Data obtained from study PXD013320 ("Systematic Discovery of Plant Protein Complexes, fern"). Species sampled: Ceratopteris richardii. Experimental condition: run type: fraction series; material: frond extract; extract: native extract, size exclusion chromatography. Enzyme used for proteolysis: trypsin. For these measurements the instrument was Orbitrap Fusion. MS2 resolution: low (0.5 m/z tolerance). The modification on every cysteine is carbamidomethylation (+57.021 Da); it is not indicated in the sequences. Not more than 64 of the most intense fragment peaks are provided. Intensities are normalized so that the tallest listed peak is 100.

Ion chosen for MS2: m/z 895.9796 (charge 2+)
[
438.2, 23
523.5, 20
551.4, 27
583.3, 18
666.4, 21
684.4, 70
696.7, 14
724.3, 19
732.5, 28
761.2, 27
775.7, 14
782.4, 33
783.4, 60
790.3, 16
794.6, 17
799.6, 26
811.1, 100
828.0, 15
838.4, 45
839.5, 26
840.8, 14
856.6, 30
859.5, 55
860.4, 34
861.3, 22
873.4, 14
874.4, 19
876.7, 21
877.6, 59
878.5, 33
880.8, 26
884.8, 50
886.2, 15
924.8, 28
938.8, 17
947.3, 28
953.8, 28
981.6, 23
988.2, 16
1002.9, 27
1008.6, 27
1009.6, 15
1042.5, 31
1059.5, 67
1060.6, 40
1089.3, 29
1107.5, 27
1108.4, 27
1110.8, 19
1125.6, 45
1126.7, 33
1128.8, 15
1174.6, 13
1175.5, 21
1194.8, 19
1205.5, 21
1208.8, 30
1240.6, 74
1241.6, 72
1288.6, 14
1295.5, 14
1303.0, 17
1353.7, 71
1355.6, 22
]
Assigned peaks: {"438.2": "b5", "523.5": "a6", "551.4": "b6", "583.3": "y4", "666.4": "b7", "684.4": "y5", "782.4": "y14 2+", "783.4": "y6", "811.1": "y15 2+", "838.4": "b9", "839.5": "b9 iso1", "953.8": "y8", "1008.6": "b11", "1009.6": "b11 iso1", "1107.5": "b12 or y10-H2O", "1125.6": "y10", "1126.7": "y10 iso1", "1208.8": "b13", "1240.6": "y11", "1241.6": "y11 iso1", "1353.7": "y12", "1355.6": "b14"}
Match: AVGPILDGDAVVTFNFR (0.99)
Chemical formula: C82H127N21O24 | Precursor mass error: +4.7 ppm | Backbone bonds with an ion: 10 of 16 | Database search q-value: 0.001 | Precursor neutral mass: 1789.945 Da